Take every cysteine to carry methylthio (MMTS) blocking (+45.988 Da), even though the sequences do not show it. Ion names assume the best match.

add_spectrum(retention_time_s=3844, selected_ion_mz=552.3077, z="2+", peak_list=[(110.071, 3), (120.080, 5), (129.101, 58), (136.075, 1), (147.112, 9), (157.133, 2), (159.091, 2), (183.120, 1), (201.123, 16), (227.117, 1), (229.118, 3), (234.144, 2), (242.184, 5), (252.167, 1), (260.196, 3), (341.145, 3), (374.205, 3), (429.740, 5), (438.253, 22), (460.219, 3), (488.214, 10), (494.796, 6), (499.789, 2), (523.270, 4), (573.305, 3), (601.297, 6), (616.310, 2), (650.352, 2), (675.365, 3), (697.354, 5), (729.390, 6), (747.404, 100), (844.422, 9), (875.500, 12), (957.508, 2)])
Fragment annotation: 147.112 y1 +K | 260.196 y2 +I | 650.352 y5 +ENF | 747.404 y6 +P | 374.205 y6++ | 875.500 y7 +K | 438.253 y7++ | 494.796 y8++ +I | 229.118 b2 +DI | 697.354 b6 | 844.422 b7 +F | 957.508 b8 +I | 129.101 y1-H2O | 242.184 y2-H2O | 729.390 y6-H2O | 429.740 y7-NH3++ | 201.123 a2 | 341.145 internal PEN | 488.214 internal PENF | 601.297 internal PENFI | 120.080 imm(F)
Likeliest peptide: DIKPENFIK
Confidence in the match: confident
Competing matches: none
PTMs: none
Elemental formula: C51H82N12O15
Calculated monoisotopic mass: 1102.6023 Da
Precursor error: -1.3 ppm
Share of listed intensity explained: 91%
Bond coverage: 7 of 8
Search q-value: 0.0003

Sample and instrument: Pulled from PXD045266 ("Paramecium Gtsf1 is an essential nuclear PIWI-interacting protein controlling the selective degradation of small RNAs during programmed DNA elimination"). Sample source (organism): Paramecium triaurelia. Recorded for this sample: strain: 51; material: whole cells; time: about 1.5 h before onset of autogamy; extract: anti-FLAG immunoprecipitation. The protein sample was treated with trypsin for digestion. MS used: LTQ Orbitrap Elite.